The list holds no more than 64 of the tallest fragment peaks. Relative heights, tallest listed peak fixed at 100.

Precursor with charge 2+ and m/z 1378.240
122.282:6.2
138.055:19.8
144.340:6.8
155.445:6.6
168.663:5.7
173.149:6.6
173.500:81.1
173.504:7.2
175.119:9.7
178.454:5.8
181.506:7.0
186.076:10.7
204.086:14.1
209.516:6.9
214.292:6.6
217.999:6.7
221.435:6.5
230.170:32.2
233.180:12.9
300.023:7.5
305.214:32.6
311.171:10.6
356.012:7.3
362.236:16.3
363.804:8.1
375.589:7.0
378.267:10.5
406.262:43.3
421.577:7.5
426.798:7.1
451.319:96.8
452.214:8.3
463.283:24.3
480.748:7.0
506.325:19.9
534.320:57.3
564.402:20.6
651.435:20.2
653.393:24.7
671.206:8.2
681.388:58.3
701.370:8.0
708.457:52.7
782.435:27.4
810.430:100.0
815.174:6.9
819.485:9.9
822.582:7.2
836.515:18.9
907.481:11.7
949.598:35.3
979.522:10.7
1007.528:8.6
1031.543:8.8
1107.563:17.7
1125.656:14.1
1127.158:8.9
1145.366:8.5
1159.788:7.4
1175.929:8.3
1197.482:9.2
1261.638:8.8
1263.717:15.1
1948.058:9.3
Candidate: (tmtpro)-TGAFEPAEATVNAQDLQGSLK(tmtpro)
Chance of being right: 99%
Mods: a TMTpro tag on the N-terminus and a TMTpro tag on K21
Share of listed intensity explained: 60%
Cleavages seen: 14 of 20
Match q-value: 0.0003
Stretches of unproven order: A7-E8, A9-N12, A13-D15
What each peak is: 451.319 is y1+ | 564.402 is y2+ | 651.435 is y3+ | 708.457 is y4+ | 836.515 is y5+ | 949.598 is y6+ | 1263.717 is y9+ | 406.262 is b1+ | 463.283 is b2+ | 534.320 is b3+ | 681.388 is b4+ | 810.430 is b5+ | 907.481 is b6+ | 1107.563 is b8+ | 819.485 is y5-NH3+ | 1261.638 is b10-H2O+ | 378.267 is a1+ | 506.325 is a3+ | 653.393 is a4+ | 782.435 is a5+ | 305.214 is tag ion

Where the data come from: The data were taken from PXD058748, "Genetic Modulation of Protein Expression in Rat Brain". The material is from Rattus norvegicus. Experimental condition: material: whole brain. Protease: trypsin. Acquisition details: instrument Orbitrap Fusion, fragmentation HCD.